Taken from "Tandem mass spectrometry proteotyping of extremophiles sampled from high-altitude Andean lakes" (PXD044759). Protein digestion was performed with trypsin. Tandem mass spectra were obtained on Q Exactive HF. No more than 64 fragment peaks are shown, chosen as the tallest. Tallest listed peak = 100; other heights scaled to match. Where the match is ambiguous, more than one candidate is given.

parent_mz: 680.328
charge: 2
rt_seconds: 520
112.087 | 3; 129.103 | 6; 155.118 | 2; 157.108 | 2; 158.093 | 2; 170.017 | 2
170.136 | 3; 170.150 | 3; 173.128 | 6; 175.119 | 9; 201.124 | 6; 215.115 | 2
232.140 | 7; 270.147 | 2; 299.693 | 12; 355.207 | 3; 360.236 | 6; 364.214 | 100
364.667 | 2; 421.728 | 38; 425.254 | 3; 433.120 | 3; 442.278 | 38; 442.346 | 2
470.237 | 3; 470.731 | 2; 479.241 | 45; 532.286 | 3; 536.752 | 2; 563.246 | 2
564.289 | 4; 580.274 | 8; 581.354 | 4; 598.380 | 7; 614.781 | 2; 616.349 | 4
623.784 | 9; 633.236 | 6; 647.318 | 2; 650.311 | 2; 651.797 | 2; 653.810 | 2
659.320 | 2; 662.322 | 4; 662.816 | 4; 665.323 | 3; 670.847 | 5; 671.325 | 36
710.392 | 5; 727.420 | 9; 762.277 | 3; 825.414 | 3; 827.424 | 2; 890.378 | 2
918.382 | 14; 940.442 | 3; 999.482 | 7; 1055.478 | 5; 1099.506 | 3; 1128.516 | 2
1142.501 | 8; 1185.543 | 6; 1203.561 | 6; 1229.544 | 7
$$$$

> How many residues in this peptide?
Residues: 12.

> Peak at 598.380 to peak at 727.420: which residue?
The step is 129.040; glutamate (E) has residue mass 129.043 and matches it.

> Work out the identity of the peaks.
mz,ion
175.119,y1
232.140,y2
442.278,y4
598.380,y5
727.420,y6
364.214,y6^2
421.728,y7^2
479.241,y8^2
536.752,y9^2
580.274,y10^2
623.784,y11^2
201.124,b2
633.236,b6
762.277,b7
918.382,b8
1128.516,b10
1185.543,b11
157.108,y1-H2O
158.093,y1-NH3
215.115,y2-NH3
425.254,y4-NH3
581.354,y5-NH3
710.392,y6-NH3
355.207,y6-H2O^2
825.414,y7-NH3
940.442,y8-NH3
470.237,y8-H2O^2
470.731,y8-NH3^2
1055.478,y9-NH3
1142.501,y10-NH3
1229.544,y11-NH3
614.781,y11-H2O^2
270.147,b3-H2O
173.128,a2
671.325,prec-H2O^2
433.120,internal SDDD
112.087,imm R-NH3

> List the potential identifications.
LSSDDDERPIGR (near certain, 99%)